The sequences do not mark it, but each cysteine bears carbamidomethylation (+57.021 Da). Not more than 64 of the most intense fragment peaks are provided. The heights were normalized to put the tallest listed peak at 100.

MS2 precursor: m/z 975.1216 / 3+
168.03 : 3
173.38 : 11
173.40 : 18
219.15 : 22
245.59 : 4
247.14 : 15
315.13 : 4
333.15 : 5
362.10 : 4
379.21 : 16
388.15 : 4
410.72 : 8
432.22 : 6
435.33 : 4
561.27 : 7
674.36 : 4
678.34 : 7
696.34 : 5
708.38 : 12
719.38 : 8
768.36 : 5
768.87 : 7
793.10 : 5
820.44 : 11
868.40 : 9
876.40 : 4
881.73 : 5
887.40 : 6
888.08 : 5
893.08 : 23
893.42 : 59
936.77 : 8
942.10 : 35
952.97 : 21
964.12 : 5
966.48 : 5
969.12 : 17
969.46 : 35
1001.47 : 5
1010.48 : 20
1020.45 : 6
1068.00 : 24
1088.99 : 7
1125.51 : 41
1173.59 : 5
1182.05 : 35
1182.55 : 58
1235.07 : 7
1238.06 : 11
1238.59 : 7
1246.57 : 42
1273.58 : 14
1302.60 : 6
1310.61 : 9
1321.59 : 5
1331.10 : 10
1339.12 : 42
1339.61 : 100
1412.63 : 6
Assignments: 379.21 (y3 +FGR) | 719.38 (y6 +PKD) | 820.44 (y7 +T) | 410.72 (y7²⁺) | 768.36 (y12²⁺) | 952.97 (y16²⁺) | 1010.48 (y17²⁺ +D) | 1068.00 (y18²⁺ +D) | 1125.51 (y19²⁺ +D) | 1182.05 (y20²⁺ +L) | 1246.57 (y21²⁺ +E) | 1310.61 (y22²⁺ +Q) | 1339.12 (y23²⁺ +G) | 893.08 (y23³⁺) | 1412.63 (y24²⁺ +F) | 942.10 (y24³⁺) | 247.14 (b2 +VF) | 432.22 (b4 +GQ) | 561.27 (b5 +E) | 674.36 (b6 +L) | 1001.47 (y17-H2O²⁺) | 1238.06 (y21-NH3²⁺) | 219.15 (a2) | 969.12 (prec-H2O³⁺) | 969.46 (prec-NH3³⁺) | 315.13 (internal-GQE) | 333.15 (internal-FGQ) | 893.42 (y23³⁺ isotope) | 1182.55 (y20²⁺ isotope) | 1339.61 (y23²⁺ isotope)
Peptide: VFGQELDDDGNVVREWEDTPKDFGR (high)
Elemental formula: C127H187N35O45; Precursor error: +0.3 ppm; Bond coverage: 13 of 24; Protein match: Transcription termination/antitermination protein NusA (nusA, A0A0D8FWS4); Taxon: Ferrimicrobium acidiphilum; Neutral mass: 2922.343 Da

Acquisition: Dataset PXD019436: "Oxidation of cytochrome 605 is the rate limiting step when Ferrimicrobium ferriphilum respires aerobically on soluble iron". Source organism: Ferrimicrobium acidiphilum DSM 19497. Sample conditions: run type: fraction series; strain: DSM 19497; material: cells; fraction: basic reverse phase fraction 07. Enzyme: trypsin. Fragmentation: HCD; instrument: Orbitrap Fusion.